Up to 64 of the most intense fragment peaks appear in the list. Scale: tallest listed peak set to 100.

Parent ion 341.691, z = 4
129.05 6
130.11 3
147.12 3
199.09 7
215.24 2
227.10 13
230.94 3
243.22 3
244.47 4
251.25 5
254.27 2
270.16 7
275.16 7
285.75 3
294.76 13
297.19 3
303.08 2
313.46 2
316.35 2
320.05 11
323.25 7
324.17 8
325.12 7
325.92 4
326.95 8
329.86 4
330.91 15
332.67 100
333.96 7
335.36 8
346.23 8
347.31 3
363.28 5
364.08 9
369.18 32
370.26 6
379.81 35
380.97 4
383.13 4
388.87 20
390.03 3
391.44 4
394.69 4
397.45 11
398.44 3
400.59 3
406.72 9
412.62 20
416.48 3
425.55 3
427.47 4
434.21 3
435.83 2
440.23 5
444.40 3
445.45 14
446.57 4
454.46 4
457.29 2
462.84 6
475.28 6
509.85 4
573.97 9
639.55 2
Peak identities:
mz,ion
147.12,y1 +K
275.16,y3 +GA
346.23,y4 +A
475.28,y5 +E
294.76,y6^2+ +L
332.67,y10^3+
254.27,b2 +(+26)-RA
369.18,b3 +D
440.23,b4 +A
320.05,b6^2+ +AK
388.87,b7^2+ +H
445.45,b8^2+ +L
364.08,b10^3+ +EA
573.97,b11^2+ +G
406.72,b12^3+ +A
379.81,b7-H2O^2+
370.26,b3 isotope
Peptide candidates:
* (+26)-RADAAKHLEAGAK: 80%
Neutral mass: 1362.735 Da

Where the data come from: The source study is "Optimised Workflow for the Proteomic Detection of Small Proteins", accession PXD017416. The sample was sourced from Bacillus subtilis subsp. subtilis str. 168. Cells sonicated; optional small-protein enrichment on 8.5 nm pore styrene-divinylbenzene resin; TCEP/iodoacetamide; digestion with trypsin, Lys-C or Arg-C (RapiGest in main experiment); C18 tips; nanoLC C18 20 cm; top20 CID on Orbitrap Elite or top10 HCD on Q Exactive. Recorded for this sample: strain: 168 trp+; material: cells (intracellular proteins); extract: Arg-C digest; method: LTQ Orbitrap Elite, CID. The proteins underwent trypsin digestion. Fragmentation mode: CID. Fragments were measured at unit resolution, so match them within 0.5 m/z.